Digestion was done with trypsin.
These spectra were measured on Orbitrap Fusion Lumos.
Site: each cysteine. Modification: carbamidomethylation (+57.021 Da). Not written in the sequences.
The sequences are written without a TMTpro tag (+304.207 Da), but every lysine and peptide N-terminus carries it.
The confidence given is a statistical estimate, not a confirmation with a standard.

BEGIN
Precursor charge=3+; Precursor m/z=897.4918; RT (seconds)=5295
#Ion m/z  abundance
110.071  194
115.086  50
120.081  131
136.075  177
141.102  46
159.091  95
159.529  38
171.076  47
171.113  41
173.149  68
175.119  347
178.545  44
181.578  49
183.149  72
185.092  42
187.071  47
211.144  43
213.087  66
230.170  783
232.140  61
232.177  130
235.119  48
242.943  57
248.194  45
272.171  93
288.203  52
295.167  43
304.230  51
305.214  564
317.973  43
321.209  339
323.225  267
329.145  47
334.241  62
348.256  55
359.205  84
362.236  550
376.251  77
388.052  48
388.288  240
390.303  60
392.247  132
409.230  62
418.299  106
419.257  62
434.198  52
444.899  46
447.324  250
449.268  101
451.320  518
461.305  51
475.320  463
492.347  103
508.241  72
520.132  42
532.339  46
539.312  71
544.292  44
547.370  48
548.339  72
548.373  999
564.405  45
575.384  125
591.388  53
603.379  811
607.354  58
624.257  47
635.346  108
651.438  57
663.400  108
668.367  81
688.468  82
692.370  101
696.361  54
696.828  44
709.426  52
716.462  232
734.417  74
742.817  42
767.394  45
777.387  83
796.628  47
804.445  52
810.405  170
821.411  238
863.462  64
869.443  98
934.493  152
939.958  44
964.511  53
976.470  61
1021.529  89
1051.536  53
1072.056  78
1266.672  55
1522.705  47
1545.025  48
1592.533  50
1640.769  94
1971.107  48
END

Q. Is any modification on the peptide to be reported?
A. Nope.

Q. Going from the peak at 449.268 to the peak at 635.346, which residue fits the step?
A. The two peaks differ by 186.078; this matches tryptophan (W), residue mass 186.079.

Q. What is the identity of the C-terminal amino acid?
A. Residue: lysine (K).

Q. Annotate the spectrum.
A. 548.373 -> y2+, 305.214 -> tag ion, 451.320 -> y1+, 821.411 -> b5+, 934.493 -> b6+, 392.247 -> b1+, 635.346 -> b3+, 663.400 -> y3+, 692.370 -> b4+, 449.268 -> b2+, 159.091 -> W immonium, 1021.529 -> b7+, 1072.056 -> b14++, 734.417 -> int(WKD), 863.462 -> int(EWKD), 607.354 -> a3+

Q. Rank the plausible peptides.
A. {"SGWGELSASTEWKDPK": "firm"}

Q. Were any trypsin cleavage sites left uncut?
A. Yes, 1: after K13.

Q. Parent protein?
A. Trinucleotide repeat-containing gene 6B protein (Tnrc6b, Q8BKI2), residues 715 to 730.

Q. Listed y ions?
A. y1, y2 and y3.